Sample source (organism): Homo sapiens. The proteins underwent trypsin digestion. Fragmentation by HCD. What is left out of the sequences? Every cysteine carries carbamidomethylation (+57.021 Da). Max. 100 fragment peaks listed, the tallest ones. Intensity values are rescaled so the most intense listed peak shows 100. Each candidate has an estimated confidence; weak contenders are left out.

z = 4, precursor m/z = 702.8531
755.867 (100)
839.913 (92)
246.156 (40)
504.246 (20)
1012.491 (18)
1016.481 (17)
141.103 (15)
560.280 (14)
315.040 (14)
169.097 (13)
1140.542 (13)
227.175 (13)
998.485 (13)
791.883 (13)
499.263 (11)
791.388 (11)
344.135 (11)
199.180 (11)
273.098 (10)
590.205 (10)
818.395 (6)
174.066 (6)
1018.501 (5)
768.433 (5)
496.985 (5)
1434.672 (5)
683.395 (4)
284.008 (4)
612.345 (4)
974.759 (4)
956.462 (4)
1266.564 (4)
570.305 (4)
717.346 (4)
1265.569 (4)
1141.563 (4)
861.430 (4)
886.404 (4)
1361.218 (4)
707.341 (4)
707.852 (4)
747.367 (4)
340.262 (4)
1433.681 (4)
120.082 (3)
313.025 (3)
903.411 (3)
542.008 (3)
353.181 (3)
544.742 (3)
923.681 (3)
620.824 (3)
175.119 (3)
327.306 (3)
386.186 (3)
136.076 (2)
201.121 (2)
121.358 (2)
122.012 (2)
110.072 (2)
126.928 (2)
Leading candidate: LIIWAAM(ox)DSIPAPSSVQGHNLTEDAR, 90%
Formula: C122H194N34O40S; Calculated monoisotopic mass: 2807.3912 Da; Precursor mass error: -2.8 ppm; Matched intensity: 65%; Cleavages seen: 11 of 25; Protein: RNA polymerase II elongation factor ELL3 (ELL3, Q9HB65); Residues: 110-135; Organism: Homo sapiens; Measured neutral mass: 2807.383 Da; Order not shown by the fragments: W4-I10, S14-V16, G18-H19, N20-D24
Peaks accounted for: {"Imm-H": 110.072, "int(PA-CO)": 141.103, "int(PA)": 169.097, "y1+": 175.119, "a2+": 199.180, "b2+": 227.175, "y2+": 246.156, "b3+": 340.262, "int(PAPS)": 353.181, "y14+++": 504.246, "y16+++": 560.280, "y13++": 707.341, "y14++": 755.867, "y15++": 791.388, "y15++ isotope": 791.883, "y7+": 818.395, "y16++": 839.913, "y9+": 1012.491, "y10+": 1140.542}